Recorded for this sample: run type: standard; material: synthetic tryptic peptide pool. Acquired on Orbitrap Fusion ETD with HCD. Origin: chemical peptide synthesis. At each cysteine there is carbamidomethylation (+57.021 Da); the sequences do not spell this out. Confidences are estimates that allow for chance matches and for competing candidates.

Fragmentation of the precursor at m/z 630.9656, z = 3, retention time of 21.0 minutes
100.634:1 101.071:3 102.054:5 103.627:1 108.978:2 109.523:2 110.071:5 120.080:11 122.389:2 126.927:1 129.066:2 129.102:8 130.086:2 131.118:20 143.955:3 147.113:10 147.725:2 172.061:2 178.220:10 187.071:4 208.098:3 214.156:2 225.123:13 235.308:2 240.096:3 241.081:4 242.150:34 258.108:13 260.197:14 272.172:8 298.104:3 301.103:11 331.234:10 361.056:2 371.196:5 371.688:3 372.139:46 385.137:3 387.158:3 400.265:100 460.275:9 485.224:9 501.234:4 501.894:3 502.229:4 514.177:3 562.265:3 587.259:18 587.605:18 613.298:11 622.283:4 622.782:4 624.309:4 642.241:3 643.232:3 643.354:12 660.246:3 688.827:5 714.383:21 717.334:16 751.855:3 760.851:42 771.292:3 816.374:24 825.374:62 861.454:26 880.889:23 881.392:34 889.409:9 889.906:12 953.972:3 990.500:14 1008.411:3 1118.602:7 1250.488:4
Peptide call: IQESGEEQEFAQDPRK (99%)
Mods: none; Chemical formula: C79H123N23O31; Theoretical neutral mass: 1889.8755 Da; Precursor error: -0.3 ppm; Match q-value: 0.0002; Measured neutral mass: 1889.875 Da
Peak labels: 101.071 = imm(Q), 102.054 = imm(E), 120.080 = imm(F), 129.102 = y1-H2O, 130.086 = y1-NH3, 147.113 = y1, 187.071 = internal GE, 214.156 = a2, 225.123 = b2-NH3, 240.096 = internal QE-H2O, 242.150 = b2, 258.108 = internal QE, 371.196 = b3, 400.265 = y3, 624.309 = y10++, 643.354 = y5, 688.827 = y11++, 714.383 = y6, 717.334 = y12++, 751.855 = y13-H2O++, 760.851 = y13++, 816.374 = y14-H2O++, 825.374 = y14++, 861.454 = y7, 880.889 = y15-NH3++, 881.392 = y15-NH3++ iso1, 889.409 = y15++, 889.906 = y15++ iso1, 990.500 = y8